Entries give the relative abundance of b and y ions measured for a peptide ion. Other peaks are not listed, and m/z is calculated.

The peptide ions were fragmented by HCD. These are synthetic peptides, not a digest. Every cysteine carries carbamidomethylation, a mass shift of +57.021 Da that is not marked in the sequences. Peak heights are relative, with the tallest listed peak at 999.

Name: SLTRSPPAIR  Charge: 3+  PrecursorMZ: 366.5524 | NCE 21
[
[175.119, 20] <y1>
[201.123, 70] <b2>
[273.156, 20] <b5²⁺>
[277.176, 50] <y5²⁺>
[288.203, 20] <y2>
[321.682, 50] <b6²⁺>
[359.240, 70] <y3>
[398.743, 20] <y7²⁺>
[449.267, 999] <y8²⁺>
[456.293, 270] <y4>
[458.272, 10] <b4>
[505.809, 80] <y9²⁺>
[545.304, 80] <b5>
[553.346, 20] <y5>
[640.378, 10] <y6>
]

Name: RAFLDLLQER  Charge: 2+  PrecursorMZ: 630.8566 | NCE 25
[
[175.119, 290] <y1>
[228.146, 30] <b2>
[432.220, 30] <y3>
[488.298, 20] <b4>
[545.304, 30] <y4>
[603.325, 839] <b5>
[658.388, 999] <y5>
[716.409, 70] <b6>
[773.415, 40] <y6>
[829.493, 120] <b7>
[886.499, 30] <y7>
[957.552, 60] <b8>
[1086.594, 270] <b9>
[1104.605, 160] <y9>
]

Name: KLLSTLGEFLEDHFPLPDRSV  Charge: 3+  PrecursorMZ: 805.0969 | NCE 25
[
[118.086, 20] <y1>
[242.186, 130] <b2>
[355.270, 100] <b3>
[361.219, 80] <y3>
[442.302, 30] <b4>
[465.756, 30] <y8²⁺>
[534.285, 100] <y9²⁺>
[543.350, 20] <b5>
[551.829, 20] <b10²⁺>
[573.299, 120] <y5>
[591.799, 90] <y10²⁺>
[656.320, 50] <y11²⁺>
[656.434, 80] <b6>
[686.383, 30] <y6>
[742.393, 390] <b13²⁺>
[783.436, 999] <y7>
[786.396, 130] <y13²⁺>
[815.927, 959] <b14²⁺>
[842.498, 40] <b8>
[879.428, 250] <y15²⁺>
[920.996, 130] <b16²⁺>
[930.504, 130] <y8>
[935.970, 90] <y16²⁺>
[986.494, 110] <y17²⁺>
[1027.036, 60] <b18²⁺>
[1030.010, 300] <y18²⁺>
[1086.552, 340] <y19²⁺>
[1143.094, 260] <y20²⁺>
[1346.720, 30] <b12>
]

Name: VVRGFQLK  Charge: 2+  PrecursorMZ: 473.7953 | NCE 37
[
[147.113, 420] <y1>
[199.144, 60] <b2>
[260.197, 150] <y2>
[280.171, 20] <b5²⁺>
[344.200, 40] <b6²⁺>
[355.245, 120] <b3>
[412.267, 50] <b4>
[559.335, 390] <b5>
[592.345, 40] <y5>
[687.394, 999] <b6>
[748.446, 40] <y6>
[800.478, 100] <b7>
[847.515, 20] <y7>
]